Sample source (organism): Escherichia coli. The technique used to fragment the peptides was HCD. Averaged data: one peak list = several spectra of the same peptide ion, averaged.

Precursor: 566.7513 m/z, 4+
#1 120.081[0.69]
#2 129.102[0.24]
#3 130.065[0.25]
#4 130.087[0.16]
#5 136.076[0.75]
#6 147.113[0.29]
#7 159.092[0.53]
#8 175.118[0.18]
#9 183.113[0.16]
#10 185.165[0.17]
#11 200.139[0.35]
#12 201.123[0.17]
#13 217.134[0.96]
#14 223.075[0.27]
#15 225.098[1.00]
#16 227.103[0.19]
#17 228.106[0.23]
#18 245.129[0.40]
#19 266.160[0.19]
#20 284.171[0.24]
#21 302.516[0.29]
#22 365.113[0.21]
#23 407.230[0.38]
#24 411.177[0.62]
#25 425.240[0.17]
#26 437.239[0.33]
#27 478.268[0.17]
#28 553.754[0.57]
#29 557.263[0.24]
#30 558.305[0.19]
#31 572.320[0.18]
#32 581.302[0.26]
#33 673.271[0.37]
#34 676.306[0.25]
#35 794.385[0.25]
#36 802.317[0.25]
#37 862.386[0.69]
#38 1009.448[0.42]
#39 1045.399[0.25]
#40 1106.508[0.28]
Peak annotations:
147.113 y1
284.171 y2
676.306 y5
862.386 y6
1009.448 y7
1106.508 y8
553.754 y8 2+
225.098 b2
411.177 b3
673.271 b5
802.317 b6
1045.399 b8
129.102 y1-H2O
130.087 y1-NH3
266.160 y2-H2O
217.134 internal-PF-CO
245.129 internal-PF
120.081 immonium F
136.076 immonium Y
159.092 immonium W
First choice: SHWFDEENIPFWDNYHK, 99%
Monoisotopic mass: 2262.9759 Da
Source protein: Uncharacterized sulfatase YdeN (ydeN, P77318)
Residues the ladder does not order: S1-H2, F4-D5, E7-N8, D13-Y15